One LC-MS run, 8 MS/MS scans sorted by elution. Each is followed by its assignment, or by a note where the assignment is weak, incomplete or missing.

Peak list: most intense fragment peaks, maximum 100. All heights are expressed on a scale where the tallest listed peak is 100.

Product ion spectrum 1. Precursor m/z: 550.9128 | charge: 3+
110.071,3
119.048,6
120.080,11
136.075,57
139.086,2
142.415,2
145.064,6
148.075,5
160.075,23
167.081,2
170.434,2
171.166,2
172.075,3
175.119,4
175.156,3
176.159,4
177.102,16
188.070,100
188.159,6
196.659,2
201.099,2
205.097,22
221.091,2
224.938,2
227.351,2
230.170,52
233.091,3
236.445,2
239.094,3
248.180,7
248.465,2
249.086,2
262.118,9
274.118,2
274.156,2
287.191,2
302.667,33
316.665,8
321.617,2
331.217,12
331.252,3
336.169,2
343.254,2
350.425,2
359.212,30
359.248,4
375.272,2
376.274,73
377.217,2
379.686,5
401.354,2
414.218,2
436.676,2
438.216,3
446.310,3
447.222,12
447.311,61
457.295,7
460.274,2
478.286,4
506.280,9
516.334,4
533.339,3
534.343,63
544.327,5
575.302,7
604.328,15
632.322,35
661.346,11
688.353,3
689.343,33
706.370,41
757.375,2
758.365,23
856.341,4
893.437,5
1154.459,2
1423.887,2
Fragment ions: 376.274 = y1 | 447.311 = y2 | 534.343 = y3 | 359.212 = b1 | 506.280 = b2 | 359.248 = y1-NH3 | 516.334 = y3-H2O | 575.302 = b3-H3PO4 | 632.322 = b4-H3PO4 | 689.343 = b5-H3PO4 | 856.341 = b6-H3PO4 | 331.217 = a1 | 478.286 = a2 | 120.080 = immonium F | 136.075 = immonium Y | 230.170 = cleaved tag
Leading candidate: (tmt)-EFS(ph)GGS(ph)YSAK(tmt) [85%]; (tmt)-EFS(ph)GGSY(ph)SAK(tmt) [15%]
The peaks do not settle the modification site.
Mods: a TMT 6/10/11-plex tag on the N-terminus, phosphorylation on S3, phosphorylation on S6 and a TMT 6/10/11-plex tag on K10
Bond coverage: 5 of 9
Protein: Serine/threonine-protein kinase MRCK alpha (CDC42BPA, Q5VT25)
Neutral mass: 1649.717 Da

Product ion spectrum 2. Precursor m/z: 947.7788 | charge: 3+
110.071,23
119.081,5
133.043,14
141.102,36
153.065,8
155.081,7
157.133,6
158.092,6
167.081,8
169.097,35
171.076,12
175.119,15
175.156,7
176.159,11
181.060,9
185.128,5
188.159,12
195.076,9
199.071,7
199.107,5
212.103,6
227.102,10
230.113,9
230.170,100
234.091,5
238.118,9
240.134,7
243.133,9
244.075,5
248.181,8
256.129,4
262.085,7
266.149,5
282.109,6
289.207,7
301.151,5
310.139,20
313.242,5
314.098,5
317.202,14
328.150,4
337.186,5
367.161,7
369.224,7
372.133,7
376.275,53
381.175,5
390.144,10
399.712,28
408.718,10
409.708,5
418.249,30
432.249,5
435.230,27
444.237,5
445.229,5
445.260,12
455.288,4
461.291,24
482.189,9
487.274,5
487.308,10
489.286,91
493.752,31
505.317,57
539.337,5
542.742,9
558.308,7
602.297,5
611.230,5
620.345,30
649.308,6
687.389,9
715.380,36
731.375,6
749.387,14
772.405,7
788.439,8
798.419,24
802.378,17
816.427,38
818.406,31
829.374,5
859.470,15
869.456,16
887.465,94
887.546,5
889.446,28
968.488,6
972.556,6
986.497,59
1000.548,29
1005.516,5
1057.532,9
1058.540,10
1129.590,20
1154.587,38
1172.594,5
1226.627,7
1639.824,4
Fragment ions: 376.275 = y1 | 505.317 = y2 | 620.345 = y3 | 749.387 = y4 | 542.742 = y7++ | 317.202 = b1 | 418.249 = b2 | 489.286 = b3 | 715.380 = b5 | 816.427 = b6 | 887.465 = b7 | 1000.548 = b8 | 1129.590 = b9 | 487.308 = y2-H2O | 731.375 = y4-H2O | 818.406 = y5-H3PO4 | 409.708 = y5-H3PO4++ | 889.446 = y6-H3PO4 | 445.229 = y6-H3PO4++ | 986.497 = y7-H3PO4 | 493.752 = y7-H3PO4++ | 1057.532 = y8-H3PO4 | 1154.587 = y9-H3PO4 | 798.419 = b6-H2O | 869.456 = b7-H2O | 289.207 = a1 | 461.291 = a3 | 687.389 = a5 | 788.439 = a6 | 859.470 = a7 | 972.556 = a8 | 141.102 = int. AP-CO | 157.133 = int. AI-CO | 169.097 = int. AP | 185.128 = int. AI | 199.107 = int. PE-CO | 212.103 = int. TQ-H2O | 227.102 = int. PE | 230.113 = int. TQ | 234.091 = int. C(cam)T-CO | 240.134 = int. APA | 243.133 = int. IE | 244.075 = int. C(cam)T-H2O | 262.085 = int. C(cam)T | 266.149 = int. PAP | 301.151 = int. TQA | 310.139 = int. PET-H2O | 328.150 = int. PET | 337.186 = int. APAP | 372.133 = int. C(cam)TQ-H2O | 390.144 = int. C(cam)TQ | 133.043 = immonium C(cam) | 230.170 = cleaved tag | 1058.540 = y8-H3PO4 iso1
Leading candidate: (tmt)-STAPETAIEC(cam)TQAPAPAS(ph)EDEK(tmt) [99%]
Mods: a TMT 6/10/11-plex tag on the N-terminus, carbamidomethylation on C10, phosphorylation on S18 and a TMT 6/10/11-plex tag on K22
Bond coverage: 13 of 21
Protein: Chromodomain-helicase-DNA-binding protein 4 (CHD4, Q14839)
Neutral mass: 2840.315 Da

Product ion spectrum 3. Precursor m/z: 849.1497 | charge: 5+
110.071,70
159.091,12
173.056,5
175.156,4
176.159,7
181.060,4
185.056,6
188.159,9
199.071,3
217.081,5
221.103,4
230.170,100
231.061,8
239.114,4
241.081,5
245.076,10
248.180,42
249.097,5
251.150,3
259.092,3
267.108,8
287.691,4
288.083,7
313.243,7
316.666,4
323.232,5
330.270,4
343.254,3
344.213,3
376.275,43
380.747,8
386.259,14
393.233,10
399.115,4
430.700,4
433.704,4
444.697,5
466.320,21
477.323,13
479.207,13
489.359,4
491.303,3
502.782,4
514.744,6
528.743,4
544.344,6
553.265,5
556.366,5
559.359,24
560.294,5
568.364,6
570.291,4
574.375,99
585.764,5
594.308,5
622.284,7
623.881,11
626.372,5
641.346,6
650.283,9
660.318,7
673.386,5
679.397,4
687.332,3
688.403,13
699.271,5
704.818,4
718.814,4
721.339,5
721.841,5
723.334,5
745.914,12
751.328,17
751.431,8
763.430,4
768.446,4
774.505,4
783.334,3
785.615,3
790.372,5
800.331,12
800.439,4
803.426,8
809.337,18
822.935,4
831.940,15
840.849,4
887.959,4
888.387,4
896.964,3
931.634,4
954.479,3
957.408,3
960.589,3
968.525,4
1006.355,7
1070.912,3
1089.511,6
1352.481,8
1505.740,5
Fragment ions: 376.275 = y1 | 477.323 = y2 | 574.375 = y3 | 287.691 = y3++ | 931.634 = y4 | 466.320 = y4++ | 559.359 = y5++ | 623.881 = y6++ | 688.403 = y7++ | 745.914 = y8++ | 803.426 = y9++ | 831.940 = y10++ | 393.233 = b1 | 553.265 = b2 | 556.366 = y3-H2O | 679.397 = y7-H2O++ | 822.935 = y10-H2O++ | 622.284 = b3-H3PO4 | 751.328 = b4-H3PO4 | 888.387 = b5-H3PO4 | 444.697 = b5-H3PO4++ | 699.271 = b9-H3PO4++ | 173.056 = int. DG | 217.081 = int. ED-CO | 231.061 = int. DD | 239.114 = int. EH-CO | 241.081 = int. EE-H2O | 245.076 = int. ED | 249.097 = int. EH-H2O | 259.092 = int. EE | 267.108 = int. EH | 288.083 = int. DGD | 544.344 = int. WK(tmt) | 673.386 = int. EWK(tmt) | 110.071 = immonium H | 159.091 = immonium W | 230.170 = cleaved tag
Leading candidate: (tmt)-YC(cam)S(ph)EHS(ph)VNEHEDGDGDDDEGDDEEWK(tmt)PTK(tmt) [99%]
Mods: a TMT 6/10/11-plex tag on the N-terminus, carbamidomethylation on C2, phosphorylation on S3, phosphorylation on S6, a TMT 6/10/11-plex tag on K26 and a TMT 6/10/11-plex tag on K29
Bond coverage: 12 of 28
Protein: Chromosome-associated kinesin KIF4A (KIF4A, O95239)
Neutral mass: 4240.712 Da

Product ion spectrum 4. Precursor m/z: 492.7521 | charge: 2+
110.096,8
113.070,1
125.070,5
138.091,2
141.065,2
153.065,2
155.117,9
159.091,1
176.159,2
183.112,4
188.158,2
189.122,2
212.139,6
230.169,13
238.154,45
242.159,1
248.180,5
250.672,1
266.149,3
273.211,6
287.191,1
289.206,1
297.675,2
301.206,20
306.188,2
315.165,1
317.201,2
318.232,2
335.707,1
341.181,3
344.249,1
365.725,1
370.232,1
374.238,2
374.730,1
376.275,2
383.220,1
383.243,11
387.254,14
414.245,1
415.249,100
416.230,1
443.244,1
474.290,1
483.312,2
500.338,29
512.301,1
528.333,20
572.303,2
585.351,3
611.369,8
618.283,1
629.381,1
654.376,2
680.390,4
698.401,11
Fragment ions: 189.122 = y2 | 301.206 = b1 | 415.249 = b2 | 528.333 = b3 | 629.381 = b4 | 611.369 = b4-H2O | 698.401 = b5-H3PO4 | 273.211 = a1 | 387.254 = a2 | 500.338 = a3 | 230.169 = cleaved tag
Leading candidate: (tmt)-ANITS(ph)LG [85%]; (tmt)-ANIT(ph)SLG [15%]
The peaks do not settle the modification site.
Mods: a TMT 6/10/11-plex tag on the N-terminus and phosphorylation on S5
Bond coverage: 5 of 6
Protein: Dihydropyrimidinase-related protein 2 (DPYSL2, Q16555)
Neutral mass: 983.490 Da

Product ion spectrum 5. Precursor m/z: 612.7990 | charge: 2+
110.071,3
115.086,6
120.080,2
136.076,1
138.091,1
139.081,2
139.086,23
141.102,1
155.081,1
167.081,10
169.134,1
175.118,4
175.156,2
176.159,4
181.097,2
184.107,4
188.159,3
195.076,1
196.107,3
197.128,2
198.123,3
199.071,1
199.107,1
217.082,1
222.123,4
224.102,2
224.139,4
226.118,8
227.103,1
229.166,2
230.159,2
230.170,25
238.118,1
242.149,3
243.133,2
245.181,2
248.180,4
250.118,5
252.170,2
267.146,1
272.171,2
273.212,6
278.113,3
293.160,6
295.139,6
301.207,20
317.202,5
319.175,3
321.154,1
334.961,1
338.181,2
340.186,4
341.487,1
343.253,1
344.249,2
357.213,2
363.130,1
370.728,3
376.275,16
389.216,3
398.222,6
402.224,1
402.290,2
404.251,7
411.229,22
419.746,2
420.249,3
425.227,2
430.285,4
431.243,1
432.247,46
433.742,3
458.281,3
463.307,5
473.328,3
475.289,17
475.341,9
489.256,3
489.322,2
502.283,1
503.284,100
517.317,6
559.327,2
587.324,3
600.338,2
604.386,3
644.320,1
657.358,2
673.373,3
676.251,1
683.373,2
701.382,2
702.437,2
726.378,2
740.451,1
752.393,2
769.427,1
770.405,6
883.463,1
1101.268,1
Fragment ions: 357.213 = y3 | 301.207 = b1 | 432.247 = b2 | 503.284 = b3 | 600.338 = b4 | 701.382 = b5 | 242.149 = y2-H2O | 243.133 = y2-NH3 | 340.186 = y3-NH3 | 683.373 = b5-H2O | 770.405 = b6-H3PO4 | 273.212 = a1 | 404.251 = a2 | 475.289 = a3 | 181.097 = int. PT-H2O | 198.123 = int. PQ-CO | 199.107 = int. PT | 226.118 = int. PQ | 230.170 = cleaved tag
Leading candidate: (tmt)-AMAPTS(ph)PQI [99%]
Mods: a TMT 6/10/11-plex tag on the N-terminus and phosphorylation on S6
Bond coverage: 6 of 8
Protein: Large ribosomal subunit protein bL9m (MRPL9, Q9BYD2)
Neutral mass: 1223.583 Da

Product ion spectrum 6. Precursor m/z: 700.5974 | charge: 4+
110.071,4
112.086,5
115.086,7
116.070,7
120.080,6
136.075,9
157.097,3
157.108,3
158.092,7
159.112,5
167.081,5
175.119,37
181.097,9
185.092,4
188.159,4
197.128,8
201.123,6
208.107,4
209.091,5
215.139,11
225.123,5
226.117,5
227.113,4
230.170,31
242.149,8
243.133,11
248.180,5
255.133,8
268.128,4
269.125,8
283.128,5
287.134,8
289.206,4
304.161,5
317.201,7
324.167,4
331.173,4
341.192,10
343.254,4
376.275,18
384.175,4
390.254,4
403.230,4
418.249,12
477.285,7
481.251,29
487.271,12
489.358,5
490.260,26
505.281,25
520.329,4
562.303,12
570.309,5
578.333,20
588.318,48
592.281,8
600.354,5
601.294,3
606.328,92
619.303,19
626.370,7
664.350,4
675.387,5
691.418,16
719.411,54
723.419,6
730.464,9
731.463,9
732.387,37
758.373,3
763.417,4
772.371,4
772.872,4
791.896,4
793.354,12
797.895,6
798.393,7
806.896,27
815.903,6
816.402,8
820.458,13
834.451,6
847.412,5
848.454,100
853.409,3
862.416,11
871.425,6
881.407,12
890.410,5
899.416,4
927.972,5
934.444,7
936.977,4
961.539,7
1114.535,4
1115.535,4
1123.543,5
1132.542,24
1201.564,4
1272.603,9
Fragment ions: 175.119 = y1 | 304.161 = y2 | 403.230 = y3 | 490.260 = y4 | 619.303 = y5 | 732.387 = y6 | 847.412 = y7 | 934.444 = y8 | 1132.542 = y10 | 317.201 = b1 | 418.249 = b2 | 505.281 = b3 | 606.328 = b4 | 719.411 = b5 | 848.454 = b6 | 961.539 = b7 | 157.108 = y1-H2O | 158.092 = y1-NH3 | 287.134 = y2-NH3 | 601.294 = y5-H2O | 1114.535 = y10-H2O | 1201.564 = y11-H3PO4 | 1272.603 = y12-H3PO4 | 758.373 = y14-H3PO4++ | 806.896 = y15-H3PO4++ | 487.271 = b3-H2O | 588.318 = b4-H2O | 289.206 = a1 | 390.254 = a2 | 477.285 = a3 | 578.333 = a4 | 691.418 = a5 | 820.458 = a6 | 157.097 = int. PS-CO | 167.081 = int. PS-H2O | 185.092 = int. PS | 197.128 = int. TL-H2O | 215.139 = int. TL | 225.123 = int. LE-H2O | 226.117 = int. QP | 242.149 = int. IQ | 243.133 = int. LE | 341.192 = int. PSR | 112.086 = immonium R-NH3 | 230.170 = cleaved tag | 1115.535 = y10-H2O iso1
Leading candidate: (tmt)-STSTLEIQPSRAS(ph)PTSDIESVER [75%]; (tmt)-STSTLEIQPS(ph)RASPTSDIESVER [25%]
The peaks do not settle the modification site.
Protein: DDB1- and CUL4-associated factor 5 (DCAF5, Q96JK2)
Neutral mass: 2798.360 Da

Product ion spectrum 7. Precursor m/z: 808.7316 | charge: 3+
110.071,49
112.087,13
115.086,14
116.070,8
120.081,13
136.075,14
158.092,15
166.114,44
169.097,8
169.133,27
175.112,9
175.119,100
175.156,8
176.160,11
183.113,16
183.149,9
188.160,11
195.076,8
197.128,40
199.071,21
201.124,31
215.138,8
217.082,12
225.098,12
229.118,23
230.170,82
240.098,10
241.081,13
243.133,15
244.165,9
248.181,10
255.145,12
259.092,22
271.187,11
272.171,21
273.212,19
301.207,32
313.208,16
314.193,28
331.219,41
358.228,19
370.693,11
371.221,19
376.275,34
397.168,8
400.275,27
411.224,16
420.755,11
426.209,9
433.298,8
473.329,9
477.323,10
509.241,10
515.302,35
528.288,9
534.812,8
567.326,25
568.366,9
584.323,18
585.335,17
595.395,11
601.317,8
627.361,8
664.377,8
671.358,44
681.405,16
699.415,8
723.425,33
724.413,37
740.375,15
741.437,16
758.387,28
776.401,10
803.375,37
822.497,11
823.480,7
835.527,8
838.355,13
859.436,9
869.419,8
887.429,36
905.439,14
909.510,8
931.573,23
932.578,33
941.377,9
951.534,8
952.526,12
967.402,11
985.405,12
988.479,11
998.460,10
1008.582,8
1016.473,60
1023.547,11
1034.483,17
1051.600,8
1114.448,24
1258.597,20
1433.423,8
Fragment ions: 175.119 = y1 | 331.219 = y2 | 166.114 = y2++ | 741.437 = y6 | 371.221 = y6++ | 420.755 = y7++ | 534.812 = y9++ | 301.207 = b1 | 400.275 = b2 | 515.302 = b3 | 985.405 = b7 | 1114.448 = b8 | 158.092 = y1-NH3 | 313.208 = y2-H2O | 314.193 = y2-NH3 | 528.288 = y4-NH3 | 627.361 = y5-NH3 | 723.425 = y6-H2O | 724.413 = y6-NH3 | 822.497 = y7-H2O | 823.480 = y7-NH3 | 951.534 = y8-H2O | 952.526 = y8-NH3 | 776.401 = y13-NH3++ | 584.323 = b4-H3PO4 | 671.358 = b5-H3PO4 | 758.387 = b6-H3PO4 | 838.355 = b6-H2O | 887.429 = b7-H3PO4 | 967.402 = b7-H2O | 1016.473 = b8-H3PO4 | 1258.597 = b10-H3PO4 | 273.212 = a1 | 169.133 = int. VP-CO | 197.128 = int. VP | 199.071 = int. SE-H2O | 201.124 = int. EV-CO | 215.138 = int. EI-CO | 217.082 = int. SE | 229.118 = int. EV | 241.081 = int. EE-H2O | 243.133 = int. EI | 259.092 = int. EE | 411.224 = int. PVVD | 567.326 = int. PVVDR | 112.087 = immonium R-NH3 | 230.170 = cleaved tag
Leading candidate: (tmt)-AVDS(ph)SSEEIEVEVPVVDRR [70%]; (tmt)-AVDSS(ph)SEEIEVEVPVVDRR [20%]; (tmt)-AVDSSS(ph)EEIEVEVPVVDRR [10%]
The peaks do not settle the modification site.
Protein: Soluble lamin-associated protein of 75 kDa (FAM169A, Q9Y6X4)
Neutral mass: 2423.173 Da

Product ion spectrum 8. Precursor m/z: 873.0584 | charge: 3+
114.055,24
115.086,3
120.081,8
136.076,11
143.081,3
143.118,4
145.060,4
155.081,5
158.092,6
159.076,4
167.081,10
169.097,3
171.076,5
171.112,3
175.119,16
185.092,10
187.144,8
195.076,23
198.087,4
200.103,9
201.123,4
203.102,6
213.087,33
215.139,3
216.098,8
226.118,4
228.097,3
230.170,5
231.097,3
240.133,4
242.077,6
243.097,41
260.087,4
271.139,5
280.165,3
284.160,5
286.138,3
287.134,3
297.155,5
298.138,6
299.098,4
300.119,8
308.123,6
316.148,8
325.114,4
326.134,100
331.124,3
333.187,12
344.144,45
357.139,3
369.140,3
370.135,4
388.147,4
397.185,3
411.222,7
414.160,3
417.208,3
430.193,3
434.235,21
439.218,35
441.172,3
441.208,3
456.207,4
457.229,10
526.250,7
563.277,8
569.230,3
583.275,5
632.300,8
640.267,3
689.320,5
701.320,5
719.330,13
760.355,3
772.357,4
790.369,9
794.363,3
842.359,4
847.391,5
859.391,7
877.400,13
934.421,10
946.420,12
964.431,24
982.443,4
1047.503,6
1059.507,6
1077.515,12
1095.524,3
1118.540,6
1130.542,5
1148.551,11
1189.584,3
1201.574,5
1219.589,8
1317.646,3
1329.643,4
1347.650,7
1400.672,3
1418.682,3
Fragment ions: 175.119 = y1 | 333.187 = y3 | 434.235 = y4 | 563.277 = y5 | 114.055 = b1 | 243.097 = b2 | 344.144 = b3 | 457.229 = b4 | 158.092 = y1-NH3 | 417.208 = y4-NH3 | 632.300 = y6-H3PO4 | 719.330 = y7-H3PO4 | 790.369 = y8-H3PO4 | 877.400 = y9-H3PO4 | 964.431 = y10-H3PO4 | 1077.515 = y11-H3PO4 | 1148.551 = y12-H3PO4 | 1219.589 = y13-H3PO4 | 1347.650 = y15-H3PO4 | 1418.682 = y16-H3PO4 | 326.134 = b3-H2O | 439.218 = b4-H2O | 526.250 = b5-H2O | 583.275 = b6-H2O | 316.148 = a3 | 115.086 = int. AA-CO | 143.081 = int. AA | 143.118 = int. GL-CO | 145.060 = int. SG | 159.076 = int. SA | 171.112 = int. GL | 187.144 = int. TL-CO | 198.087 = int. SGA-H2O | 200.103 = int. GAA | 201.123 = int. LS | 203.102 = int. ET-CO | 213.087 = int. ET-H2O | 215.139 = int. TL | 216.098 = int. SGA | 231.097 = int. ET | 242.077 = int. GDS-H2O | 260.087 = int. GDS | 271.139 = int. AAGA | 286.138 = int. LGD | 287.134 = int. SGAA | 331.124 = int. DSGA
Leading candidate: (ac)-AETLSGLGDSGAAGAAALSSASS(ph)ETGTR [80%]; (ac)-AETLSGLGDSGAAGAAALSSAS(ph)SETGTR [15%]
The peaks do not settle the modification site.
Protein: Scaffold attachment factor B1 (SAFB, Q15424)
Neutral mass: 2616.153 Da

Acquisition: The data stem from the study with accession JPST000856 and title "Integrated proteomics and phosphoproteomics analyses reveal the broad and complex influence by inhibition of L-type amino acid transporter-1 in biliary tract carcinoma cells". Biological source: Homo sapiens. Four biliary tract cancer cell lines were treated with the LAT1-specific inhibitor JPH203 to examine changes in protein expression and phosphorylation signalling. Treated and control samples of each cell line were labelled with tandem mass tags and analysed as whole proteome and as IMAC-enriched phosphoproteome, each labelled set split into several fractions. Experimental condition: strain: KKU-100; material: biliary tract cancer cells; extract: IMAC phosphopeptide enrichment. The protein sample was treated with trypsin for digestion. The spectra were recorded on Q Exactive.